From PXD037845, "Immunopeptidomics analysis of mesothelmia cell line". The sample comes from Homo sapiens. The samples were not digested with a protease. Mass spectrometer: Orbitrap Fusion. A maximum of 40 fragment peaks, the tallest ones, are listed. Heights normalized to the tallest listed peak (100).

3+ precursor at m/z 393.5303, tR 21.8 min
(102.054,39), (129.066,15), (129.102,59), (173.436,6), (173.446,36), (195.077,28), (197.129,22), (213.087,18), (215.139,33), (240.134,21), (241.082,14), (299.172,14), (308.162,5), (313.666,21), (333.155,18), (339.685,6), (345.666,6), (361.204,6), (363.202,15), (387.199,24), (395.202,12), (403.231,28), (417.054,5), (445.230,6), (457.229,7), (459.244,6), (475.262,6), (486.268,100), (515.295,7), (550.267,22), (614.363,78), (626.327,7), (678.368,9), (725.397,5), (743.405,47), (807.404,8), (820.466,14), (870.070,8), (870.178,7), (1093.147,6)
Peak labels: a1 at 102.054, b2-H2O at 241.082, y5++ at 339.685, y6-H2O++ at 395.202, y3 at 403.231, y4-CH4SO at 486.268, y4 at 550.267, y5-CH4SO at 614.363, y5 at 678.368, y6-CH4SO at 743.405, y6 at 807.404
Putative peptide: EELEKM[+15.9949]REV (0.99)
Calculated monoisotopic mass: 1177.5649 Da | Precursor error: +3.5 ppm | Backbone bonds with an ion: 4 of 8 | Neutral mass: 1177.569 Da